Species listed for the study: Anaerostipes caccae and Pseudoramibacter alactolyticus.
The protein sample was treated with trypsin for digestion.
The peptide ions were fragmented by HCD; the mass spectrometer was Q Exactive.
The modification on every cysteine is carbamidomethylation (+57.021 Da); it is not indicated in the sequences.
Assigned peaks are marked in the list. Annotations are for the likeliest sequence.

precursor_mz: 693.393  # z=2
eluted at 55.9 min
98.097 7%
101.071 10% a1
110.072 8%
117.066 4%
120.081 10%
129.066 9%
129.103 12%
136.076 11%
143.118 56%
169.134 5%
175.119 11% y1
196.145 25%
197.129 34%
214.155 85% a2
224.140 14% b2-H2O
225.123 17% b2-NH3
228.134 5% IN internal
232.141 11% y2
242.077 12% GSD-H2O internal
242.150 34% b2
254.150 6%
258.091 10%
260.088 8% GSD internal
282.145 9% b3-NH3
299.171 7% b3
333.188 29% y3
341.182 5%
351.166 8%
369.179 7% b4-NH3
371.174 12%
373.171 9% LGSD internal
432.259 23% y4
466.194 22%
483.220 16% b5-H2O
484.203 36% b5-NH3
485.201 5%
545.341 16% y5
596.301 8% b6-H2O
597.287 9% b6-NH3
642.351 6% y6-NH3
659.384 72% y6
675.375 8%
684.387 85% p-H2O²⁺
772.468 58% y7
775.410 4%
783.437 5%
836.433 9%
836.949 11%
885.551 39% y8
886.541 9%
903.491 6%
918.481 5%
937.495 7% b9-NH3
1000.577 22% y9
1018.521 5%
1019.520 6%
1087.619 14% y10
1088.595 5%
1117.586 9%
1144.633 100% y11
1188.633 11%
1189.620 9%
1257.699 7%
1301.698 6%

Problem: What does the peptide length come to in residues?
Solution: 13 residues in total.

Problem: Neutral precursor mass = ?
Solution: The calculation (m/z − 1.00728) × 2 returns 1384.771 Da.

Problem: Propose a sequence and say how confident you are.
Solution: QLGSDLINLVTGR
Match probability: 99%

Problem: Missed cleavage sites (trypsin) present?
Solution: No missed cleavages.

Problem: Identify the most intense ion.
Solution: The peak at m/z 1144.633 is y11: the last 11 residues (GSDLINLVTGR), charge 1+.

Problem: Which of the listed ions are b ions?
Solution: b2 and b3.